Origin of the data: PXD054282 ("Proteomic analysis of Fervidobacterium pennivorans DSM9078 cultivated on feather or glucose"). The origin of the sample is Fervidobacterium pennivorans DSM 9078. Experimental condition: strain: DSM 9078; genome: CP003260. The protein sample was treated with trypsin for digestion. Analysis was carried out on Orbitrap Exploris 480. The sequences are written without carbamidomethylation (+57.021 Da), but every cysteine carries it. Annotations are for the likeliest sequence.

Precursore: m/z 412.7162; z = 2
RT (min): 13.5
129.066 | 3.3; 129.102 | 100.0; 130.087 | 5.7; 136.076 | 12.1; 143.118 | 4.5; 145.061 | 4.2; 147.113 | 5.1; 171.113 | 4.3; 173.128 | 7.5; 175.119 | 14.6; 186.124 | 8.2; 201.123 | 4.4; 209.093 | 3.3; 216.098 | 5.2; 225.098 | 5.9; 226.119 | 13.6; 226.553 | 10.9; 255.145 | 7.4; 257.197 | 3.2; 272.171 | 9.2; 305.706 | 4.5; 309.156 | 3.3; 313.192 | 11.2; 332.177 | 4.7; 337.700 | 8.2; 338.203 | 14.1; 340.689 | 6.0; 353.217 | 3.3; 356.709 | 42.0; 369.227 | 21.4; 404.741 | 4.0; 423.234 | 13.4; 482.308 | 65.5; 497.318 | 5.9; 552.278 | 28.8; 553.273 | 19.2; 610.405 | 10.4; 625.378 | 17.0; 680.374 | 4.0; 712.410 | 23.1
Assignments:
| m/z | ion |
|---|---|
| 175.119 | y1 +R |
| 423.234 | y3 +FT |
| 552.278 | y4 +E |
| 680.374 | y5 +K |
| 340.689 | y5^2+ |
| 145.061 | b2 +SG |
| 332.177 | y5-NH3^2+ |
| 255.145 | b3-H2O |
Call: SGKEFTR
Assignment confidence: 98%
Molecular formula: C35H57N11O12; Theoretical neutral mass: 823.4188 Da; Error: -1.2 ppm; Cleavages seen: 4 of 6; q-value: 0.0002; Organism: Fervidobacterium pennivorans; Precursor neutral mass: 823.418 Da; Order taken from the database: S1-G2, F5-T6
Likely interfering peptide: ISGAKPPR, 2+, precursor 413.25. Ions: b2 201.123, y2 272.171, y3 369.227, y4 497.318, y6 625.378, y7 712.410